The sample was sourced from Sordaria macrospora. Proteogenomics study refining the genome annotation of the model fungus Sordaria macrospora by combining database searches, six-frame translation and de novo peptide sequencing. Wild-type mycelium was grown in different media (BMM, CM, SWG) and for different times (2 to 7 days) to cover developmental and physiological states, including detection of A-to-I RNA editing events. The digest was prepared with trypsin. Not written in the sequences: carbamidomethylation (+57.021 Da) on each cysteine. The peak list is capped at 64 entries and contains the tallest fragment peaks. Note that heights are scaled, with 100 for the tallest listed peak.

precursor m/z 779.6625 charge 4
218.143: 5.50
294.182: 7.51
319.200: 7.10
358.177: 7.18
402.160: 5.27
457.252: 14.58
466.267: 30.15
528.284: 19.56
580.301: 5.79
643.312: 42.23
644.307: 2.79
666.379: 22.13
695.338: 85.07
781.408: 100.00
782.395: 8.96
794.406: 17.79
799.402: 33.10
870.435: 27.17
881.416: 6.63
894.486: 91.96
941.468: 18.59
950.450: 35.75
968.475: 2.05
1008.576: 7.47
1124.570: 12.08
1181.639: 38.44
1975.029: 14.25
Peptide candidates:
1. TVPIM[Oxidation]VADVGAAPPVSQADVSSILDTVFTAK	60%
Measured neutral mass: 3114.621 Da
Ions assigned:
218.143: 5.50 <n/a>
294.182: 7.51 <int PPV>
319.200: 7.10 <y_3>
358.177: 7.18 <int PIM[Oxidation]>
402.160: 5.27 <int SQAD>
457.252: 14.58 <n/a>
466.267: 30.15 <y_4>
528.284: 19.56 <int PIM[Oxidation]VA>
580.301: 5.79 <n/a>
643.312: 42.23 <int PIM[Oxidation]VAD>
644.307: 2.79 <n/a>
666.379: 22.13 <y_6>
695.338: 85.07 <n/a>
781.408: 100.00 <y_7>
782.395: 8.96 <n/a>
794.406: 17.79 <n/a>
799.402: 33.10 <n/a>
870.435: 27.17 <n/a>
881.416: 6.63 <n/a>
894.486: 91.96 <y_8>
941.468: 18.59 <n/a>
950.450: 35.75 <n/a>
968.475: 2.05 <n/a>
1008.576: 7.47 <n/a>
1124.570: 12.08 <n/a>
1181.639: 38.44 <y_11>
1975.029: 14.25 <y_19>